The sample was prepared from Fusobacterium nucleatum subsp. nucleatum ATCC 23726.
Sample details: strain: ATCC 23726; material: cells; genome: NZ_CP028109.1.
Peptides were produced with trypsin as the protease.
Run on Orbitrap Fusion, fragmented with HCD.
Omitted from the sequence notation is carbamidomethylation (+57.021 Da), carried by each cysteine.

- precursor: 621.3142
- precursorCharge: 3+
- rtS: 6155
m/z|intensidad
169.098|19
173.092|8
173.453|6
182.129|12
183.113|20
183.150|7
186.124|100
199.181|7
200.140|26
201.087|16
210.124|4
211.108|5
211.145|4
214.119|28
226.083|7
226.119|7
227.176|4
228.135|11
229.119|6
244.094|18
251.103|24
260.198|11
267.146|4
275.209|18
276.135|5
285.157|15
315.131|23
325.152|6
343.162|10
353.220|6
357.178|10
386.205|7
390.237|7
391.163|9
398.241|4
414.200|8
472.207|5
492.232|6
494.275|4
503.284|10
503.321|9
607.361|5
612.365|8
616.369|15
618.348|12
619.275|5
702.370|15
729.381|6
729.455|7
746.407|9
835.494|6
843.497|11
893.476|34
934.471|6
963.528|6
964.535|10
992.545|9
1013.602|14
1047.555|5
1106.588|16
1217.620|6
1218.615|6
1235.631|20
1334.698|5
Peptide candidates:
1. NVAENVENVFQDLDKK (near certain, 99%)
Modifications: none
Calculated mass: 1860.9218 Da
Error: -0.5 ppm
Matched intensity: 59%
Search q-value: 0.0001
Taxon: Fusobacterium nucleatum
Order not fixed by the main ion series: N1-V2
Peak labels:
| m/z | ion |
|---|---|
| 173.092 | AE-CO internal |
| 186.124 | a2 |
| 201.087 | AE internal |
| 211.108 | VE-H2O internal |
| 214.119 | b2 |
| 226.083 | EN-H2O internal |
| 229.119 | VE internal |
| 244.094 | EN internal |
| 267.146 | b3-H2O |
| 275.209 | y2 |
| 276.135 | FQ internal |
| 285.157 | b3 |
| 315.131 | AEN internal |
| 325.152 | ENV-H2O internal |
| 343.162 | ENV internal |
| 357.178 | QDL internal |
| 386.205 | a4 |
| 390.237 | y3 |
| 391.163 | FQD internal |
| 414.200 | b4 |
| 472.207 | ENVE internal |
| 503.321 | y4 |
| 618.348 | y5 |
| 729.381 | y6-NH3 |
| 746.407 | y6 |
| 893.476 | y7 |
| 992.545 | y8 |
| 1106.588 | y9 |
| 1217.620 | y10-H2O |
| 1218.615 | y10-NH3 |
| 1235.631 | y10 |
| 1334.698 | y11 |
Further peaks fit a co-eluting peptide: KFLPDEFGIIPITDEK, charge 3, m/z 621.34; its peaks: y4 492.232, y6 702.370, b8 934.471, b9 1047.555